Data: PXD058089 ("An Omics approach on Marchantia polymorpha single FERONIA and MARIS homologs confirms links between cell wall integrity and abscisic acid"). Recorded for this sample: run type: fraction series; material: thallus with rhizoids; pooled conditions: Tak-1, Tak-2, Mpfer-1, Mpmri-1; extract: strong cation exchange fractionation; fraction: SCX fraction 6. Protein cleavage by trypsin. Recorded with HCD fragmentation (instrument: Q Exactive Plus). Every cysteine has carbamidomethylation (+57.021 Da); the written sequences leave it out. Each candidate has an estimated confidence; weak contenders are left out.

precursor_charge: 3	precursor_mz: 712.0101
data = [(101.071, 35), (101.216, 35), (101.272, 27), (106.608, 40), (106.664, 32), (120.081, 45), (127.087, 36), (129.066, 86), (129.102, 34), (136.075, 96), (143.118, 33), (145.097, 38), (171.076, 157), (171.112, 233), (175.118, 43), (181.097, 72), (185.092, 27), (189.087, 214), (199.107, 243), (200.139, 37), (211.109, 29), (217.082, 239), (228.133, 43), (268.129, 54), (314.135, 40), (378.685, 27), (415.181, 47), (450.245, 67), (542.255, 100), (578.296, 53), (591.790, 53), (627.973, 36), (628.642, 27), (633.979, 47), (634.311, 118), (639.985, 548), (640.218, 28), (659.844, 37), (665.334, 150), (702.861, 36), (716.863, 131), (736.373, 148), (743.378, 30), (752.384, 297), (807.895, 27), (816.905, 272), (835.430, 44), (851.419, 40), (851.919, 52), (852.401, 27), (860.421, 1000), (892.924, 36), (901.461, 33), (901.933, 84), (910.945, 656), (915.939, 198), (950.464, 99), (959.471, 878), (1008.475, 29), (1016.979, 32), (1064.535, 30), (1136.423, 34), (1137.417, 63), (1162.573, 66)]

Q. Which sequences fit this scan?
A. {"TDPTSEANRPTEVASQAFGR": "very high, 99%"}

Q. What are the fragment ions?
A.
* 860.421 = y16^2+
* 959.471 = y18^2+
* 910.945 = y17^2+
* 639.985 = y18^3+
* 752.384 = y14^2+
* 816.905 = y15^2+
* 199.107 = internal-PT
* 217.082 = b2
* 171.112 = internal-VA
* 189.087 = a2
* 665.334 = y6
* 736.373 = y7
* 716.863 = y13^2+
* 950.464 = y18-H2O^2+
* 901.933 = y17-H2O^2+
* 181.097 = internal-PT-H2O
* 450.245 = y4
* 1162.573 = y11
* 578.296 = y5
* 851.919 = y16-H2O^2+ isotope
* 415.181 = b4
* 120.081 = F immonium
* 175.118 = y1
* 851.419 = y16-H2O^2+
* 314.135 = b3
* 659.844 = y12^2+
* 101.071 = Q immonium
* 143.118 = internal-VA-CO
* 1016.979 = y19^2+
* 743.378 = y14-H2O^2+
* 1008.475 = y19-NH3^2+
* 807.895 = y15-H2O^2+